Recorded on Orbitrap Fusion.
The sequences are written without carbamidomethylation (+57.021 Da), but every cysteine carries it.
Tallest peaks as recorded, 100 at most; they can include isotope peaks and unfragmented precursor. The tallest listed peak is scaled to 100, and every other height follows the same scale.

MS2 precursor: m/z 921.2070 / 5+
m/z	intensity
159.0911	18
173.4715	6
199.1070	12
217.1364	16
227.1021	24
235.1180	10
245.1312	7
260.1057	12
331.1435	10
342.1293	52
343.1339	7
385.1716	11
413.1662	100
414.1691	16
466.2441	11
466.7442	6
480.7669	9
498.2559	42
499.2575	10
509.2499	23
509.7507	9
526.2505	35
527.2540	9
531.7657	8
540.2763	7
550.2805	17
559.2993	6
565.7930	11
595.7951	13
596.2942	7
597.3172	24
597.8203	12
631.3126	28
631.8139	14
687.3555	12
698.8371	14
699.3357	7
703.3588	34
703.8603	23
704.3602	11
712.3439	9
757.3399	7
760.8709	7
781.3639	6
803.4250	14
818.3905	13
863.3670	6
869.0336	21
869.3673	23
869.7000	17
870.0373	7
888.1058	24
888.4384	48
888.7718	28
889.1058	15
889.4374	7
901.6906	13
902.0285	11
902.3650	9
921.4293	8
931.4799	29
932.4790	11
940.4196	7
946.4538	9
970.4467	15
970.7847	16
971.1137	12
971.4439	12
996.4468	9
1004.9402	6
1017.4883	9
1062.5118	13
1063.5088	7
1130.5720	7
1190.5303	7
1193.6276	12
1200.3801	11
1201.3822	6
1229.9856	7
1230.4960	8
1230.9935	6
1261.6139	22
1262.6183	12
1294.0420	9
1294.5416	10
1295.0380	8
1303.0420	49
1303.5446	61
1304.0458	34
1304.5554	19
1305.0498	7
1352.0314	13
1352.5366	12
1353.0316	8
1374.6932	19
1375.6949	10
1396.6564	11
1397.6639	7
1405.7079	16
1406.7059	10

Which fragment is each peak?
217.14 a2, 245.13 b2, 331.14 MQA internal, 342.13 PED internal, 343.13 PED internal M+1, 413.17 PEDA internal, 414.17 PEDA internal M+1, 466.24 b9++, 466.74 b9++ M+1, 526.25 PEDAI internal, 527.25 PEDAI internal M+1, 531.77 b10++, 550.28 b5, 559.30 PHAPGV internal, 595.80 b11++, 596.29 b11++ M+1, 597.32 y10++, 597.82 y10++ M+1, 631.31 b12++, 631.81 b12++ M+1, 703.36 y12++, 703.86 y12++ M+1, 704.36 y12++ M+2, 760.87 y13++, 803.43 b8, 818.39 y14++, 901.69 y23+++, 902.03 y23+++ M+1, 902.37 y23+++ M+2, 931.48 b9, 932.48 b9 M+1, 940.42 y16++, 1004.94 y17++, 1062.51 b10, 1063.51 b10 M+1, 1193.63 y10, 1229.99 y21-H2O++, 1230.50 y21-H2O++ M+1, 1230.99 y21-H2O++ M+2, 1261.61 b12, 1262.62 b12 M+1, 1303.04 y23-H3PO4++, 1303.54 y23-H3PO4++ M+1, 1304.05 y23-H3PO4++ M+2, 1304.56 y23-H3PO4++ M+3, 1352.03 y23++, 1352.54 y23++ M+1, 1353.03 y23++ M+2, 1374.69 b13, 1375.69 b13 M+1, 1405.71 y12, 1406.71 y12 M+1

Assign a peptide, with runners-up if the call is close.
- MLPHAPGVQMQAIPEDAIPEES(ph)GDEDEDDPDKRISICSSDK | high

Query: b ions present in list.
b2, b5, b8, b9, b10, b11, b12 and b13.

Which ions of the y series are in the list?
y10, y12, y13, y14, y16, y17 and y23.

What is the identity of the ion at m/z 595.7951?
The ion observed at m/z 595.7951 is b11++. It represents the first 11 residues (MLPHAPGVQMQ), charge 2+.